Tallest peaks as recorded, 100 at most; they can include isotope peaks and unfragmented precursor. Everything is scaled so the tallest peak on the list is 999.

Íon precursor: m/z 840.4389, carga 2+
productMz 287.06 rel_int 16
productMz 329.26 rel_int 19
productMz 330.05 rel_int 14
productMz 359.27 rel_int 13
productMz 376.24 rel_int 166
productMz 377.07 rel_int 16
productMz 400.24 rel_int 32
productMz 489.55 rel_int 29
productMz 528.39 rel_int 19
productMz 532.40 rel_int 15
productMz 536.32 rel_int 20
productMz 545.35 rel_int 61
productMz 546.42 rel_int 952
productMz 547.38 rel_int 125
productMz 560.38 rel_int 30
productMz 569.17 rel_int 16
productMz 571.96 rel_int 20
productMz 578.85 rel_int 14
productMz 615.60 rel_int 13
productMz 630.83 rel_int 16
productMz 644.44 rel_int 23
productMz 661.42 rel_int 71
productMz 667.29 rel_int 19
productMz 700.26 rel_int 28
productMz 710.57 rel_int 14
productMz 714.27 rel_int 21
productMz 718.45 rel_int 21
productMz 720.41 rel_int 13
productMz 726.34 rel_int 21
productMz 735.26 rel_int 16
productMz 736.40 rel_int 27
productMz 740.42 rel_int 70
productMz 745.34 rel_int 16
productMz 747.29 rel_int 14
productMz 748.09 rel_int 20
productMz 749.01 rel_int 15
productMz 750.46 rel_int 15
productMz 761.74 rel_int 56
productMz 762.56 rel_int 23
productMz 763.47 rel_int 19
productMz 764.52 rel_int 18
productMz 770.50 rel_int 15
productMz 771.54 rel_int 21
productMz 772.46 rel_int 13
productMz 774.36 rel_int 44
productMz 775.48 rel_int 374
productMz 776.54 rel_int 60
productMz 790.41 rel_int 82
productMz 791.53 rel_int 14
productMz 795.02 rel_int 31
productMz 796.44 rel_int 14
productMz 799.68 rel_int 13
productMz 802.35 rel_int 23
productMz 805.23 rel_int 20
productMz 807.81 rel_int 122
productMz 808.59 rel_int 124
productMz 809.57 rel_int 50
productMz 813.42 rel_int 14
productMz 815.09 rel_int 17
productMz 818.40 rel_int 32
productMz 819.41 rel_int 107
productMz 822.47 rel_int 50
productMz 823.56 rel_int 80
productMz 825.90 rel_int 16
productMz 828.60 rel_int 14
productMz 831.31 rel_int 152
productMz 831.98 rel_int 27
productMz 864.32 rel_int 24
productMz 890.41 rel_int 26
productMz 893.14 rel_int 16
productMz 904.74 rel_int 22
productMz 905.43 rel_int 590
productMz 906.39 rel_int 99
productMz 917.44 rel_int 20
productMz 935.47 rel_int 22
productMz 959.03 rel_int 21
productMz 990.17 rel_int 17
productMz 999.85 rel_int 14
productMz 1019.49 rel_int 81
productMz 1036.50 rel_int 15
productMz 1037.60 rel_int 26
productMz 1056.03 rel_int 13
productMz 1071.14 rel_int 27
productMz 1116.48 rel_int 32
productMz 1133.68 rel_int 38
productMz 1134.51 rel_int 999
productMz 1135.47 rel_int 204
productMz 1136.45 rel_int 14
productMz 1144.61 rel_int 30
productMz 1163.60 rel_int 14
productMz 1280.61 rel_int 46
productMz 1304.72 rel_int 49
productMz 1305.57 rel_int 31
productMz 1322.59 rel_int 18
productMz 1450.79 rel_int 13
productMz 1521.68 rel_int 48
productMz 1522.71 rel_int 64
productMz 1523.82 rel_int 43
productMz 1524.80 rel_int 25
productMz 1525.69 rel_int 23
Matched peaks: y1 376.24, y3 546.42, y5 718.45, y6 775.48, y7 890.41, y10 1280.61, b2 400.24, b3 560.38, b5 790.41, b6 905.43, b9 1134.51, b11 1304.72, y4-NH3 644.44, b9-H2O 1116.48, y8 or b8 1019.49, p-H2O 2+ 831.31, y1 isotope 377.07, y3 isotope 547.38, y6 isotope 776.54, b5 isotope 791.53, b6 isotope 906.39, b9 isotope 1135.47, b11 isotope 1305.57
First choice: (tmt)-GIC(cam)TEDGGN(deam)GIK(tmt) - high, 99%
Modifications: a TMT 6/10/11-plex tag on the N-terminus, carbamidomethylation on C3, deamidation on N9 and a TMT 6/10/11-plex tag on K12; Molecular formula: C64[13C]8H120N16[15N]2O25S; Monoisotopic mass: 1678.8602 Da; Explained intensity: 66%; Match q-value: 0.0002; Source protein: Tyrosine-protein kinase JAK1 (JAK1, P23458); Protein's organism: Homo sapiens; Order taken from the database: G1-I2, T4-E5, G8-N9, G10-I11

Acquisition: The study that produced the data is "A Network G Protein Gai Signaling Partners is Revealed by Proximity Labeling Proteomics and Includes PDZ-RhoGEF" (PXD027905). The sample derives from Homo sapiens. Protein digestion was performed with trypsin. Instrument used: Orbitrap Fusion. Fragmentation used: CID. Fragment tolerance: 0.5 m/z.